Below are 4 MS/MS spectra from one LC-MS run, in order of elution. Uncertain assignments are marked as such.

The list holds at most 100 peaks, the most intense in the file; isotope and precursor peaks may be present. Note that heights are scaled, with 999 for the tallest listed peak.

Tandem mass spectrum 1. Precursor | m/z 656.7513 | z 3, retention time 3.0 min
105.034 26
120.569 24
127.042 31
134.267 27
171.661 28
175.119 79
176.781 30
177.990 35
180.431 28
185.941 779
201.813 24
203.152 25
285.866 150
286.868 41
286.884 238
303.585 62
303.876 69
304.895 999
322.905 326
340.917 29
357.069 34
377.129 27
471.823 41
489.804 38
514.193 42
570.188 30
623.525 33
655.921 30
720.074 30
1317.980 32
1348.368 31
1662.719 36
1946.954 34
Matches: unknown

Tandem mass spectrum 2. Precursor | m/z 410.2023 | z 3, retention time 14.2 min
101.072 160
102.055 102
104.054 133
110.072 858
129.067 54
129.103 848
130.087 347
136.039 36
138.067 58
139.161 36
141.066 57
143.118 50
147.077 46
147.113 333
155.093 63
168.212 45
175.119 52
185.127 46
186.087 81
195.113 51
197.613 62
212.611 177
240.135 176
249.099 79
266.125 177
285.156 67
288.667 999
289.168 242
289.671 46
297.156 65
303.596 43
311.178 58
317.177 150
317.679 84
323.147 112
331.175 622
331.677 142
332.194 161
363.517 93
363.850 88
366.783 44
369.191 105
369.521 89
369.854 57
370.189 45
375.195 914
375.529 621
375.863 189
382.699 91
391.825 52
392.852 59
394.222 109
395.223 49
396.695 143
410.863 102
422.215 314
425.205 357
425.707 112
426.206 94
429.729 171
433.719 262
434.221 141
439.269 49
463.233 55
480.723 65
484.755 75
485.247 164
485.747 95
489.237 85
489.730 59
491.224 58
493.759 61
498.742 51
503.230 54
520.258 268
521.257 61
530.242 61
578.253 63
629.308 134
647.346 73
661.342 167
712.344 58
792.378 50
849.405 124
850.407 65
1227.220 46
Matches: no reliable match

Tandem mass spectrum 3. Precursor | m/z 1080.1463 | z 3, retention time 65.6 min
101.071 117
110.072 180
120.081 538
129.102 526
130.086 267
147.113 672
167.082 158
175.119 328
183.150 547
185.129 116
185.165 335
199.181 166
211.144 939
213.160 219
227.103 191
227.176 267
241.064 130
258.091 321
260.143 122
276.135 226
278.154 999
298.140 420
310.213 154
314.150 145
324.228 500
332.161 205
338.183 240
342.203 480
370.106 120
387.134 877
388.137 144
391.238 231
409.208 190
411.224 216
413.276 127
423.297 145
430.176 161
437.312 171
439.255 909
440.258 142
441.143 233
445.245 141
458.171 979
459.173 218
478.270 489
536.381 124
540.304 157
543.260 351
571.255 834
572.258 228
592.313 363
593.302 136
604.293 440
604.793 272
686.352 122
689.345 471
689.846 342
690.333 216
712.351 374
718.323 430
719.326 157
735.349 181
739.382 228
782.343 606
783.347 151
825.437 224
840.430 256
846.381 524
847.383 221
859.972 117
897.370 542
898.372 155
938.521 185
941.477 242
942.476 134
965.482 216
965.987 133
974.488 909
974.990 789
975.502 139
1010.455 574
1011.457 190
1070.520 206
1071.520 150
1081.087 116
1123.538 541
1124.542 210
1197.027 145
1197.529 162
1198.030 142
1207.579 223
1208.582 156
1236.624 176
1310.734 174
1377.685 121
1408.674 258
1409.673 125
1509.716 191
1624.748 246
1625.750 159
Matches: none found

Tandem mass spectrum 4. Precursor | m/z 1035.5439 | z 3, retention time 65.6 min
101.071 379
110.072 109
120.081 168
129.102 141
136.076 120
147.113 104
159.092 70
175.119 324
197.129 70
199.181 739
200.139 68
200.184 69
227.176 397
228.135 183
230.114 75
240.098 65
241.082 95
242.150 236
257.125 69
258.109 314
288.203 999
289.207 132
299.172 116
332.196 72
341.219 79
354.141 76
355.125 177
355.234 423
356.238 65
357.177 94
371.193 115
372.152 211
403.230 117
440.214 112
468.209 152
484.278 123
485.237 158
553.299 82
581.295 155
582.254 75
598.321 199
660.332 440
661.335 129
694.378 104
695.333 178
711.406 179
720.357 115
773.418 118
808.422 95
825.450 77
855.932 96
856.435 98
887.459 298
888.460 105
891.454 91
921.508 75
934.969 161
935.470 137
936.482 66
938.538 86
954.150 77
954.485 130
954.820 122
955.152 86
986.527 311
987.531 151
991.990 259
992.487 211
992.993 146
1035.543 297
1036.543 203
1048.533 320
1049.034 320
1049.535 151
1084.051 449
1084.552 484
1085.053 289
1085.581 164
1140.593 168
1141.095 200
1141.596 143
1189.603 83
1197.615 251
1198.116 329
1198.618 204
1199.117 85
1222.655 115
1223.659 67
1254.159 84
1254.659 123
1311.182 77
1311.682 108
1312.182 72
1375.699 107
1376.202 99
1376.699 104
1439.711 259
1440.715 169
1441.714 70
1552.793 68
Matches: no peptide assigned

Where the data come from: The material is from Mus musculus. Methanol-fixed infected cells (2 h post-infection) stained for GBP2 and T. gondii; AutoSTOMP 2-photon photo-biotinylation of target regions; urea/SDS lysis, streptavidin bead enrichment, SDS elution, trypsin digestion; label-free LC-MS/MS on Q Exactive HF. Recorded for this sample: strain: T. gondii ME49 expressing GFP and luciferase; material: bone marrow-derived dendritic cells; treatment: Toxoplasma gondii infection; time: 2 h post-infection. Cleaved with trypsin. The fragmentation method was HCD, and the measurements were made on Q Exactive HF.